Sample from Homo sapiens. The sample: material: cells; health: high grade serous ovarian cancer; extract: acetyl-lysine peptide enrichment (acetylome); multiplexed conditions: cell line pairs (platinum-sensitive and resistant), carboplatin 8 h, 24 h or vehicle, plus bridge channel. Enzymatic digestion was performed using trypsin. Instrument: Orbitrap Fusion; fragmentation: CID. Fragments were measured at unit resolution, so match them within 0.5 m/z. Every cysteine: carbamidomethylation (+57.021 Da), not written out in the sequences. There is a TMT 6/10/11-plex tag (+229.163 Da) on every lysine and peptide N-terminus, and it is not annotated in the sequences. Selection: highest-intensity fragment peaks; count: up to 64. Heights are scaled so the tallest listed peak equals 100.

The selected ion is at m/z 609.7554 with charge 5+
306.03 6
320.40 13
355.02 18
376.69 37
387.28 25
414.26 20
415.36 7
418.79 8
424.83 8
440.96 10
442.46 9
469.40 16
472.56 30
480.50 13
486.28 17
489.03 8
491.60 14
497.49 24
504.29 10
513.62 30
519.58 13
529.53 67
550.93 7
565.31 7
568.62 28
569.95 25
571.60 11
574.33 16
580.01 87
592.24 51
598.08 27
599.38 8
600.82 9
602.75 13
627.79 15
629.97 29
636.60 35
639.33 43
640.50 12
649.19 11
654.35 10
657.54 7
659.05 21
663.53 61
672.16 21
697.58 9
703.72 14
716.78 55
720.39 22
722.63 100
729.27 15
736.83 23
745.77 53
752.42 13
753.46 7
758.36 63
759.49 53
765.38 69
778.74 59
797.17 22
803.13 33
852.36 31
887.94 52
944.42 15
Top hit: AIPQLQGYLRSVFALTNGIYPHK - 0.99
Formula: C137[13C]8H228N34[15N]2O35 | Calculated monoisotopic mass: 3043.7377 Da | Mass error: +1.0 ppm | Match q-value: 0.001 | Protein match: Large ribosomal subunit protein eL6 (RPL6, Q02878) | Position in protein: 263-285 | Measured neutral mass: 3043.741 Da | Residues whose order the peaks leave open: A1-Q4, G7-S11, G18-Y20
Peak annotations: 306.03 = y3++, 376.69 = y1+, 472.56 = y6++, 513.62 = y2+, 529.53 = y7++, 580.01 = y8++, 636.60 = y9++, 672.16 = y10++, 722.63 = y17+++, 729.27 = b11++, 745.77 = y11++, 765.38 = y18+++, 778.74 = b12++, 803.13 = y19+++, 852.36 = b13++, 887.94 = b14++, 944.42 = b15++